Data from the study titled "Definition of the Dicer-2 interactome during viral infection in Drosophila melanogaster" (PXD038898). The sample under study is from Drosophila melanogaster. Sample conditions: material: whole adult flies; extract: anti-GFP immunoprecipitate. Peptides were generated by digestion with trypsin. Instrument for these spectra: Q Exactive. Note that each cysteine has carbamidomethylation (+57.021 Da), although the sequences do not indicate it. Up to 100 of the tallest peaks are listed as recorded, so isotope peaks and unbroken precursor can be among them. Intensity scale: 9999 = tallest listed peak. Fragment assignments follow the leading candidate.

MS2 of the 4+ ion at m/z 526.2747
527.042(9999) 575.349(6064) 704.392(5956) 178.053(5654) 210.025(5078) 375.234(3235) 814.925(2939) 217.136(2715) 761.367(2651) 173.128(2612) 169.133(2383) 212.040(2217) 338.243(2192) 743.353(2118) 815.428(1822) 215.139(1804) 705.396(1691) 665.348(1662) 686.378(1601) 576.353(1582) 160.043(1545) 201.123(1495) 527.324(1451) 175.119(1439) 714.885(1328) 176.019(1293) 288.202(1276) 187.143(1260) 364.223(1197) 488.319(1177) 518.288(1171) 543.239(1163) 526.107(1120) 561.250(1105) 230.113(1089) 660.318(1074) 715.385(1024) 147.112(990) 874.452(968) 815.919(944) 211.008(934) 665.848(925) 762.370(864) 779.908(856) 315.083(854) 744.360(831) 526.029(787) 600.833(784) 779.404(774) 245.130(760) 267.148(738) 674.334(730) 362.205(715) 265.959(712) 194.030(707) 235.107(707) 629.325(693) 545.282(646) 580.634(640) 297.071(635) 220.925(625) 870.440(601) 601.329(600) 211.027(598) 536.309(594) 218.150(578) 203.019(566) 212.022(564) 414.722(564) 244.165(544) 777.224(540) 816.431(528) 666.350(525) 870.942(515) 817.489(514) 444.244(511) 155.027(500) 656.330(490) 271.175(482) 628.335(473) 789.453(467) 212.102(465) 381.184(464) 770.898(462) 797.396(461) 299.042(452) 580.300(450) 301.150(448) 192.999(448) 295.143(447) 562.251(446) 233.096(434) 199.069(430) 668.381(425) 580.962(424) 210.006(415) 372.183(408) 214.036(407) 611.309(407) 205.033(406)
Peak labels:
mz,ion
147.112,y1
201.123,y2-NH3
217.136,a2
218.150,y2
245.130,b2
271.175,y3-H2O
536.309,y10 2+
545.282,b5
600.833,y11 2+
601.329,y11 2+ isotope
665.348,y12 2+
665.848,y12 2+ isotope
666.350,y12 2+ 2nd isotope
714.885,y13 2+
715.385,y13 2+ isotope
770.898,y14-NH3 2+
779.404,y14 2+
779.908,y14 2+ isotope
814.925,y15 2+
815.428,y15 2+ isotope
870.440,y16-NH3 2+
870.942,y16-NH3 2+ isotope
Possible sequences: {"IMTQAEVEEMAKRPAQAAK": 0.99}
PTMs: none
Theoretical neutral mass: 2101.0660 Da
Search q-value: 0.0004
Residues the ladder does not order: I1-M2, T3-Q4, M10-A17
Further peaks fit a co-eluting peptide: SLKDTDTLESLSLR (3+), giving y1 175.119, y2 288.202, y3 375.234, b4 444.244, y4 488.319, y5 575.349, b6 660.318, y6 704.392, b7 761.367, b8 874.452